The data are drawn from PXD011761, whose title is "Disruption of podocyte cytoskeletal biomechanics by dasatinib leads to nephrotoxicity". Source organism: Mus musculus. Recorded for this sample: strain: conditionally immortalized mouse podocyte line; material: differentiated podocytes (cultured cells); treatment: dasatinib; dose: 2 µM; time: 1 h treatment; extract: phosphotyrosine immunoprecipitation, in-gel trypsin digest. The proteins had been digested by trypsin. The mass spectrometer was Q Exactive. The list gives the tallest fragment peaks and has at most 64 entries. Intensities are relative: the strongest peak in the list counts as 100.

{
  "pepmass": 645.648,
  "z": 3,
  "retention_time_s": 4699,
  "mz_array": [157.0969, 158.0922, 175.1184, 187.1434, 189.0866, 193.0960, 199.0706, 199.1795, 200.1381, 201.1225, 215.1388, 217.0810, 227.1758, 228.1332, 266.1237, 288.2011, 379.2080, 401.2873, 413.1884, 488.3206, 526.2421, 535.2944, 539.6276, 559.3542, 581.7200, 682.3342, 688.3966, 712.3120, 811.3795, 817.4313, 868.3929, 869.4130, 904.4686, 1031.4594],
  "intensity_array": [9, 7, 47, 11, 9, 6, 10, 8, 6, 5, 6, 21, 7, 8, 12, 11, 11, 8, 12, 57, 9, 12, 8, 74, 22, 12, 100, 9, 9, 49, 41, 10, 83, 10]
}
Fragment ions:
m/z 175.1184: y1
m/z 288.2011: y2
m/z 401.2873: y3
m/z 488.3206: y4
m/z 559.3542: y5
m/z 688.3966: y6
m/z 817.4313: y7
m/z 904.4686: y8
m/z 157.0969: b2
m/z 228.1332: b3
m/z 535.2944: b6
m/z 682.3342: b7
m/z 811.3795: b8
m/z 868.3929: b9
m/z 1031.4594: b10
m/z 158.0922: y1-NH3
m/z 200.1381: a3
m/z 189.0866: int(SE-CO)
m/z 199.0706: int(SE-H2O)
m/z 199.1795: int(LL-CO)
m/z 201.1225: int(SL)
m/z 217.0810: int(SE)
m/z 227.1758: int(LL)
m/z 266.1237: int(AGH)
m/z 379.2080: int(AGHI)
Plausible peptides:
#1 GVAGHIM[+15.9949]EGYSEEASLLR | 99%
Modifications: oxidation on M7
Calculated mass: 1933.9204 Da
Protein's organism: Mus musculus
Observed mass: 1933.922 Da
Residues the ladder does not order: G1-V2, G4-I6